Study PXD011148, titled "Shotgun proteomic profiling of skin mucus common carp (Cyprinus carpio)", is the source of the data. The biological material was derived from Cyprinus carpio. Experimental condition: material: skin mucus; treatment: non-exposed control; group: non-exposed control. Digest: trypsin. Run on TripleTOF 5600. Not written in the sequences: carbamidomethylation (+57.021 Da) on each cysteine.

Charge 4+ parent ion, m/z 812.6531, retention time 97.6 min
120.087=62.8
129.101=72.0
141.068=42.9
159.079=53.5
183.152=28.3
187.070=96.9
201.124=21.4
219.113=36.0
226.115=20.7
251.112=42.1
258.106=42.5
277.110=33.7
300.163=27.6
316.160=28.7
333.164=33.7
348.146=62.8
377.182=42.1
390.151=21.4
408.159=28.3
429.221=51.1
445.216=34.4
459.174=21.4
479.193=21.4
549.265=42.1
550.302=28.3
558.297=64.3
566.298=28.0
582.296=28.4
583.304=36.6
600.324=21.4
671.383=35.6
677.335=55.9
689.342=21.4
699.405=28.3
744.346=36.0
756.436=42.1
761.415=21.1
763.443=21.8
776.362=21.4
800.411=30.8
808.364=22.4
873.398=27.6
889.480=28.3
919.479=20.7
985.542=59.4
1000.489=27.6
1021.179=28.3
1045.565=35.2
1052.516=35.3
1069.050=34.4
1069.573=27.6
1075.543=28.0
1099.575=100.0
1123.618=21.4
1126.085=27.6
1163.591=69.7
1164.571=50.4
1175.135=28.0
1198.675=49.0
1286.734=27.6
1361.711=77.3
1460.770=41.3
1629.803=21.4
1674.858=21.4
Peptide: GEAFEMFSVIKSEGFQVYVNGKELYTFK
Match probability: 90%
Mods: none
Theoretical neutral mass: 3246.5947 Da
Precursor mass error: -3.5 ppm
Matched intensity: 39%
Bond coverage: 11 of 27
Taxon: Cyprinus carpio
Order not shown by the fragments: G1-E2, F4-S8, V9-I10, K11-Q16, Y18-V19, G21-K22, Y25-K28
What each peak is: 1099.575 [y9], 187.070 [b2], 1361.711 [y11], 129.101 [y1-H2O], 558.297 [y4], 985.542 [y8], 159.079 [a2], 258.106 [b3], 377.182 [YVN internal], 1460.770 [y12], 671.383 [y5], 1069.050 [y18^2], 800.411 [y6], 408.159 [FEM internal], 550.302 [y9^2], 1021.179 [y26^3], 1175.135 [y20^2], 300.163 [NGK internal], 390.151 [FEM-H2O internal], 479.193 [AFEM internal]